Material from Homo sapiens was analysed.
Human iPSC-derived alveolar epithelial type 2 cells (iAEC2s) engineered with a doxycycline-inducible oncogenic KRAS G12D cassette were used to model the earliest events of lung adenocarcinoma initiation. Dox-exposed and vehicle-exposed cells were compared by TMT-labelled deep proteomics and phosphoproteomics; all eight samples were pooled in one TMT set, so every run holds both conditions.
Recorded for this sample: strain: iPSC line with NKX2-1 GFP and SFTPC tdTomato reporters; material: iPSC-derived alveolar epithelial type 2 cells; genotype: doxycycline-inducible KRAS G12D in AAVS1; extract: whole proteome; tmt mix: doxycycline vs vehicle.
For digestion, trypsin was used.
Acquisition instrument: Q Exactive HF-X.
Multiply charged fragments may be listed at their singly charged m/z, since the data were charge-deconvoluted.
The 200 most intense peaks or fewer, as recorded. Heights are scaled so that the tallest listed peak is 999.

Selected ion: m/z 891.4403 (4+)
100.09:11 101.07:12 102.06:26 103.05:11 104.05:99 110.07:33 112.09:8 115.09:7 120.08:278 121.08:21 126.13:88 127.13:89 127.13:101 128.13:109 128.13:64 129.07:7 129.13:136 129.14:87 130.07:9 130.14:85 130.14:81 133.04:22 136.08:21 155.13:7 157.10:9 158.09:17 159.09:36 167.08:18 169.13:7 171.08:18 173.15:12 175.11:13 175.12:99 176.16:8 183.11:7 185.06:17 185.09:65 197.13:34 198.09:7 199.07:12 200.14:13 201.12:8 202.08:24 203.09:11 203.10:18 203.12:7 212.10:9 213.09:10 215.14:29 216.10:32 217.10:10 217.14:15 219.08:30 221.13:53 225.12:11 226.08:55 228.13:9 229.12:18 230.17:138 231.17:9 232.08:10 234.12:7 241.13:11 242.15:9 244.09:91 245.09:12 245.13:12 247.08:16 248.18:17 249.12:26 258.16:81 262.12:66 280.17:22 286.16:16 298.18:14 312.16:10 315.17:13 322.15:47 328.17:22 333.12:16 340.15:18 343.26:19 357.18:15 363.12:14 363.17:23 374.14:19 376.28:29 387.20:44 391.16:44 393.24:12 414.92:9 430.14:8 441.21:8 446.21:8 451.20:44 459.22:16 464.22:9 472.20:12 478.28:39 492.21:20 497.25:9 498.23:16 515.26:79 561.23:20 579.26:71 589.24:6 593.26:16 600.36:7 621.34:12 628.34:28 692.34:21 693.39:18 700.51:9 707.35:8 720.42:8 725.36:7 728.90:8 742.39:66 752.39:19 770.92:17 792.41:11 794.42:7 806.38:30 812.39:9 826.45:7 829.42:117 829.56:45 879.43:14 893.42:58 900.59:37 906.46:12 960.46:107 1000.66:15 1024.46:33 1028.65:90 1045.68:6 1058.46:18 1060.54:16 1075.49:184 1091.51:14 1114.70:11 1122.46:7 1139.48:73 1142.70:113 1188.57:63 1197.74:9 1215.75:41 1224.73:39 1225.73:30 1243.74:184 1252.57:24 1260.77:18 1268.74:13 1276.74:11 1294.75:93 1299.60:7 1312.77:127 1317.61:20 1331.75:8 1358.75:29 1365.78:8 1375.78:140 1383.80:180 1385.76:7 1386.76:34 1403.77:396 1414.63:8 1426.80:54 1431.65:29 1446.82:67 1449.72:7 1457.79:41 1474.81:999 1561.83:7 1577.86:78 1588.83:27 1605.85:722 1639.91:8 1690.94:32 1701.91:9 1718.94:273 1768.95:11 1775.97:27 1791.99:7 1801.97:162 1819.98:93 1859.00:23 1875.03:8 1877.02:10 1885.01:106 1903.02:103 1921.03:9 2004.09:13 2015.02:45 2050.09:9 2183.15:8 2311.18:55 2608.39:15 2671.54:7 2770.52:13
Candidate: (+229.16)-LK(+229.16)EAQNTC(+57.02)AMLTTFNEIDMSNIQEM(+15.99)R (0.99)
PTMs: a TMT 6/10/11-plex tag on the N-terminus, a TMT 6/10/11-plex tag on K2, carbamidomethylation on C8 and oxidation on M25 | Elemental formula: C143[13C]8H250N38[15N]2O50S4 | Calculated mass: 3561.7341 Da | Precursor error: -0.6 ppm | Bond coverage: 23 of 25 | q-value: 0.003 | Source protein: Dihydrolipoyllysine-residue succinyltransferase component of 2-oxoglutarate dehydrogenase complex, mitochondrial (DLST, P36957) | Location: 238-263 | Order not fixed by the main ion series: F14-E16
Peak labels:
101.07: Imm-Q
102.06: Imm-E
104.05: Imm-M
112.09: Imm-R-NH3
120.08: Imm-F
121.08: Imm-F+i
126.13: reporter ion
127.13: reporter ion
127.13: reporter ion
128.13: reporter ion
128.13: reporter ion
129.13: reporter ion
129.14: reporter ion
130.14: reporter ion
130.14: reporter ion
133.04: Imm-C(cam)
158.09: y1-NH3
175.11: internal-TT-CO
175.12: y1
185.09: internal-TT-H2O
197.13: internal-LT-H2O
198.09: internal-NT-H2O
200.14: internal-NI-CO
201.12: internal-ID-CO
202.08: internal-SN
203.09: internal-AM
203.10: internal-TT
215.14: internal-LT
216.10: internal-NT
217.10: y3-H2O(2+)
217.14: internal-ML-CO
219.08: internal-MS
221.13: internal-TF-CO
226.08: internal-NE-H2O
228.13: internal-NI
229.12: internal-ID
230.17: cleaved tag
231.17: cleaved tag+i
232.08: internal-C(+57.02)A
234.12: internal-FN-CO
242.15: internal-IQ
244.09: internal-NE
245.13: internal-ML
247.08: internal-DM
249.12: internal-TF
258.16: y2-CH4SO
262.12: internal-FN
315.17: internal-SNI
322.15: y2
333.12: internal-TC(+57.02)A
343.26: b1
357.18: internal-NEI
363.12: internal-C(+57.02)AM
363.17: internal-TFN
387.20: y3-CH4SO
391.16: internal-FNE
446.21: internal-MSNI
451.20: y3
464.22: internal-TTFN
472.20: internal-NEID
492.21: internal-TFNE
515.26: y4-CH4SO
579.26: y4
628.34: y5-CH4SO
692.34: y5
693.39: b8-H2O(2+)
700.51: b2
728.90: b9-H2O(2+)
742.39: y6-CH4SO
794.42: b10-H2O(2+)
806.38: y6
829.42: y7-CH4SO
829.56: b3
893.42: y7
900.59: b4
960.46: y8-CH4SO
1000.66: a5
1024.46: y8
1028.65: b5
1075.49: y9-CH4SO
1114.70: a6
1122.46: y9-NH3
1139.48: y9
1142.70: b6
1188.57: y10-CH4SO
1215.75: a7
1243.74: b7
1252.57: y10
1317.61: y11-CH4SO
1375.78: a8
1385.76: b8-H2O
1386.76: b8-NH3
1403.77: b8
1431.65: y12-CH4SO
1446.82: a9
1457.79: b9-NH3
1474.81: b9
1577.86: a10
1588.83: b10-NH3
1605.85: b10
1690.94: a11
1701.91: b11-NH3
1718.94: b11
1791.99: a12
1801.97: b12-H2O
1819.98: b12
1903.02: b13-H2O
1921.03: b13
2050.09: b14-H2O
2311.18: b16